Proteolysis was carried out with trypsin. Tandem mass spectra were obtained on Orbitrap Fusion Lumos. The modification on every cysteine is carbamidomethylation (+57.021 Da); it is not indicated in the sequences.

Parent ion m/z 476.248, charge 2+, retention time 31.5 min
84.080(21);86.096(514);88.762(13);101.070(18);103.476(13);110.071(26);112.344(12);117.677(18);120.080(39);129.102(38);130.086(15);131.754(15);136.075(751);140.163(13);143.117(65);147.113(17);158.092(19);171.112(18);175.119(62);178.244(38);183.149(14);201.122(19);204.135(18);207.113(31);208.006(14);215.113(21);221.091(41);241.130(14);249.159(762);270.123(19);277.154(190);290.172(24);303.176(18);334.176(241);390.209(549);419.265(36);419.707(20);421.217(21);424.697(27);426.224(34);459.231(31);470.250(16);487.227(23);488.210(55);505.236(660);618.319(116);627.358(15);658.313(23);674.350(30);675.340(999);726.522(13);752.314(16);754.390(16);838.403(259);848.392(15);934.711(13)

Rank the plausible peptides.
  LYGIN(+0.98)SAGR (0.99)

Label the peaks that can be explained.
Imm-L/I at 86.096, Imm-Y at 136.075, int. GI-CO at 143.117, y1-NH3 at 158.092, int. GI at 171.112, y1 at 175.119, y2-NH3 at 215.113, int. YG at 221.091, a2 at 249.159, b2 at 277.154, y3 at 303.176, b3 at 334.176, y4 at 390.209, y8++ at 419.707, y5-H2O at 487.227, y5-NH3 at 488.210, y5 at 505.236, y6 at 618.319, y7-NH3 at 658.313, y7 at 675.340, y8 at 838.403

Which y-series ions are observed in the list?
y1, y3, y4, y5, y6, y7 and y8.

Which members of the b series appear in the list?
b2 and b3.

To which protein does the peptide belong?
T9SS C-terminal target domain-containing protein (CTM59_08490, A0A2M8TJR0), residues 171 to 179 (not unique: other genes encoding it, 13).

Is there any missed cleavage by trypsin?
It has none.